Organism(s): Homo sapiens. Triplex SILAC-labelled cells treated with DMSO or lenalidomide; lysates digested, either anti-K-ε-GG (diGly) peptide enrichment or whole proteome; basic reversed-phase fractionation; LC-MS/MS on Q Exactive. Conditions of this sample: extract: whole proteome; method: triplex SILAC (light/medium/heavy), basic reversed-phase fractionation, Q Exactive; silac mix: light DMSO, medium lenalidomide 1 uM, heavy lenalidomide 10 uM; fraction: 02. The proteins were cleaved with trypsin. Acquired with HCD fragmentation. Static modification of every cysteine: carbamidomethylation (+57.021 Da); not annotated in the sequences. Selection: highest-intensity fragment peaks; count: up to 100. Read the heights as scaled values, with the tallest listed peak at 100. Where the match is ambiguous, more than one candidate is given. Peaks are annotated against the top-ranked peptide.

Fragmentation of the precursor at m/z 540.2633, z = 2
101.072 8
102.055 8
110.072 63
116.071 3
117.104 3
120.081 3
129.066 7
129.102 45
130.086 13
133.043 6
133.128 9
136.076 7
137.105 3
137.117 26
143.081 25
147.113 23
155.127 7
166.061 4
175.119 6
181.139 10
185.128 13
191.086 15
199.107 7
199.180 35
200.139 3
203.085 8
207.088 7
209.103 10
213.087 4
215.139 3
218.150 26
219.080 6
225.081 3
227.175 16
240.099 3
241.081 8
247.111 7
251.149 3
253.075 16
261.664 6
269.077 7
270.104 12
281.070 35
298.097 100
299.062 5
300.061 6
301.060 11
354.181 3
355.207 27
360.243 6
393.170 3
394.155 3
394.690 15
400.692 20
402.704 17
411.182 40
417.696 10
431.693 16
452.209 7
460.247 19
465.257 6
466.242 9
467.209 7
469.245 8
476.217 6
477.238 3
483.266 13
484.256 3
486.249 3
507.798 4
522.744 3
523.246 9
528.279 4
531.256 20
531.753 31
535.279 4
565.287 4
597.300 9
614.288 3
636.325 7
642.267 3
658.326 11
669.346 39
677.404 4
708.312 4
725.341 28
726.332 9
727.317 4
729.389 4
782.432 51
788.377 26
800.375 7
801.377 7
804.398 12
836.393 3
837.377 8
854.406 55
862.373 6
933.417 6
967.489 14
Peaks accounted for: 101.07: immonium Q, 110.07: immonium H, 129.10: y1-H2O, 130.09: y1-NH3, 133.04: a1, 147.11: y1, 200.14: y2-H2O, 209.10: HA internal, 218.15: y2, 251.15: HL internal, 270.10: a2, 298.10: b2, 355.21: y3, 393.17: b3-H2O, 411.18: b3, 431.69: b6^2, 460.25: y7^2, 465.26: y4-H2O, 466.24: y4-NH3, 467.21: b7^2, 483.27: y4, 531.26: prec-H2O^2, 531.75: prec-NH3^2, 565.29: HLWQ internal, 669.35: y5, 782.43: y6, 862.37: b6, 933.42: b7
Peptide candidates:
#1 CHLWQHAK: secure, 99%
Modified residues: only the fixed ones
Elemental formula: C48H70N16O11S
Precursor error: -0.9 ppm
Matched intensity: 47%
Protein: E3 ubiquitin-protein ligase SHPRH (SHPRH, Q149N8)
Precursor neutral mass: 1078.512 Da